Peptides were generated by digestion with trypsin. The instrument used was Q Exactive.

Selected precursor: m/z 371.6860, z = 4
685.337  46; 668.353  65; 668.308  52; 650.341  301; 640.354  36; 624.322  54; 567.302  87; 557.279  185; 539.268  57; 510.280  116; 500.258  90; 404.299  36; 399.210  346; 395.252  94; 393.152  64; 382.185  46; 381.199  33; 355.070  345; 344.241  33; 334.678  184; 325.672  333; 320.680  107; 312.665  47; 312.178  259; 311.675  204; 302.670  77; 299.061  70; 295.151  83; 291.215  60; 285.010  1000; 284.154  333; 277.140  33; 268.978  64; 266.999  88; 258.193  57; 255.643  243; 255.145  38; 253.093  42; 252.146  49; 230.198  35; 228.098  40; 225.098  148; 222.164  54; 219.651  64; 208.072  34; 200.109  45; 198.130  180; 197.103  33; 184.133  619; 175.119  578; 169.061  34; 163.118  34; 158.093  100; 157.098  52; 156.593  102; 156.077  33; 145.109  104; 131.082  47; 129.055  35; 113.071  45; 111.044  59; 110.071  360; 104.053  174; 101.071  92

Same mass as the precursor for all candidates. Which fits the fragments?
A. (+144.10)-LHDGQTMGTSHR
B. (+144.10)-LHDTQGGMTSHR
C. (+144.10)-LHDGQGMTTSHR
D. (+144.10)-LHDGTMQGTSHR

Final answer: D, (+144.10)-LHDGTMQGTSHR. Looking at matched b and y ions, we get 14 for A, 11 for B, 13 for C and 17 for D.

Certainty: 99%
Peak identities:
y1+ 175.12
y2+ 312.18
y2++ 156.59
y3+ 399.21
y3++ 200.11
y4+ 500.26
y5+ 557.28
y6+ 685.34
b1+ 258.19
b2+ 395.25
b2++ 198.13
b3+ 510.28
b3++ 255.64
b4+ 567.30
b4++ 284.15
b5+ 668.35
b5++ 334.68
y1-NH3+ 158.09
y2-NH3+ 295.15
y3-H2O+ 381.20
y3-NH3+ 382.19
y5-H2O+ 539.27
y6-NH3+ 668.31
b5-H2O+ 650.34
b5-H2O++ 325.67
a1+ 230.20
a5+ 640.35
internal-SH-CO 197.10
internal-SH 225.10
internal-HD 253.09
Q immonium 101.07
M immonium 104.05
H immonium 110.07
tag ion 145.11